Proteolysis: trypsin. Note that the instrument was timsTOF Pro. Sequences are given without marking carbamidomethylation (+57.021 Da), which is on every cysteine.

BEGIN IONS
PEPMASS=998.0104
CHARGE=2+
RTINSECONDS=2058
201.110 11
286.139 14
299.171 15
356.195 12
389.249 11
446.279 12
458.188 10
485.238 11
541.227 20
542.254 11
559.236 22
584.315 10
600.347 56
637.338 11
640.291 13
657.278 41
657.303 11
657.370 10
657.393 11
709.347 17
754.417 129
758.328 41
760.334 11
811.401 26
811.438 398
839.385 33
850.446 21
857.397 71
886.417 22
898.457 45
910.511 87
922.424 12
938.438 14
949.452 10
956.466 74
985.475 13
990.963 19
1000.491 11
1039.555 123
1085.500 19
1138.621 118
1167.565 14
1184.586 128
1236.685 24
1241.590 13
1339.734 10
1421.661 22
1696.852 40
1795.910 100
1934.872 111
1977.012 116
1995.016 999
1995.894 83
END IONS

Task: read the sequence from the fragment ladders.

Charge 2+ and m/z 998.0104 put the neutral mass of the precursor at 1994.006 Da.

Here is the y series, read from the C-terminus and starting from water plus a proton (19.018):
y(n) 389.249: +370.231 = a gap that this step does not resolve
y(n) 446.279: +57.030 = G
y(n) 600.347: +154.068 = possibly G + P
y(n) 657.370: +57.023 = G
y(n) 754.417: +97.047 = P
y(n) 811.438: +57.021 = G
y(n) 910.511: +99.073 = V
y(n) 1039.555: +129.044 = E
y(n) 1138.621: +99.066 = V
y(n) 1696.852: +558.231 = a gap that this step does not resolve
y(n) 1795.910: +99.058 = V
MH+ minus the last y ion: 199.10 = possibly A + Q

b series (read from the N-terminus; start 1.007, a proton):
b(n) 299.171: +298.164 = a gap that this step does not resolve
b(n) 356.195: +57.024 = G
b(n) 485.238: +129.043 = E
b(n) 542.254: +57.016 = G
b(n) 657.278: +115.024 = D
b(n) 758.328: +101.050 = T
b(n) 857.397: +99.069 = V
b(n) 956.466: +99.069 = V
b(n) 1085.500: +129.034 = E
b(n) 1184.586: +99.086 = V
b(n) 1241.590: +57.004 = G

The steps fix <gap 199.10>VGEGDTVVEVGPG<gap 154.068>G<gap 370.231>, where a mass stands for residues that they leave open.

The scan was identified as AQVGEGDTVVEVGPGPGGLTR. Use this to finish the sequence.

- AQ: calculated 199.096, observed 199.10
- PG: calculated 154.074, observed 154.068
- LTR: calculated 370.233, observed 370.231
The peptide's calculated mass is 1994.007 Da.

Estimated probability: 99%
Explained peaks: 286.139 [int(VGE)] | 299.171 [b3] | 356.195 [b4] | 389.249 [y3] | 446.279 [y4] | 485.238 [b5] | 542.254 [b6] | 600.347 [y6] | 657.278 [b7] | 657.370 [y7] | 754.417 [y8] | 758.328 [b8] | 811.401 [y17-H2O++] | 811.438 [y9] | 839.385 [b9-H2O] | 857.397 [b9] | 898.457 [y19++] | 910.511 [y10] | 956.466 [b10] | 1039.555 [y11] | 1085.500 [b11] | 1138.621 [y12] | 1167.565 [b12-NH3] | 1184.586 [b12] | 1241.590 [b13] | 1696.852 [y18] | 1795.910 [y19] | 1995.016 [prec]